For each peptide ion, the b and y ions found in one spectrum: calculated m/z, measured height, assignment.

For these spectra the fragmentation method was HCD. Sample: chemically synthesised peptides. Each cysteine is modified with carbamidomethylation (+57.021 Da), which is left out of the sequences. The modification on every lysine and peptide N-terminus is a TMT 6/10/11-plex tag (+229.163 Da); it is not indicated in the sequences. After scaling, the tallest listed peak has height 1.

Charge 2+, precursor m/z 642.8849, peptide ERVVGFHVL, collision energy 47
'917.541': 0.964 b6
'770.472': 1.000 b5
'713.451': 0.182 b4
'614.382': 0.182 b3
'527.803': 0.309 b7 2+
'515.314': 0.709 b2
'459.274': 0.563 b6 2+
'385.740': 0.854 b5 2+
'368.229': 0.200 y3
'359.213': 0.400 b1
'357.229': 0.127 b4 2+
'231.170': 0.218 y2
'132.102': 0.127 y1

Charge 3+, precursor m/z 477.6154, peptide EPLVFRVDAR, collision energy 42
'815.486': 0.010 b5
'668.418': 0.080 b4
'593.345': 0.150 b8 2+
'569.350': 0.240 b3
'536.817': 0.100 y9 2+
'486.297': 0.060 b6 2+
'460.251': 0.050 y4
'456.266': 0.190 b2
'361.183': 0.040 y3
'359.213': 0.380 b1
'246.156': 1.000 y2
'175.119': 0.200 y1

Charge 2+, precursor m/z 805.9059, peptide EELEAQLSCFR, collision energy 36
'1436.693': 0.240 b10
'1252.599': 0.550 y10
'1129.594': 0.190 b8
'1123.556': 0.540 y9
'1042.562': 0.350 b7
'1010.472': 0.400 y8
'929.478': 1.000 b6
'881.430': 0.710 y7
'810.393': 0.160 y6
'801.419': 0.570 b5
'730.382': 0.920 b4
'682.334': 0.150 y5
'601.339': 0.480 b3
'569.250': 0.200 y4
'488.255': 0.880 b2
'482.218': 0.120 y3
'359.213': 0.640 b1
'322.187': 0.140 y2
'175.119': 0.700 y1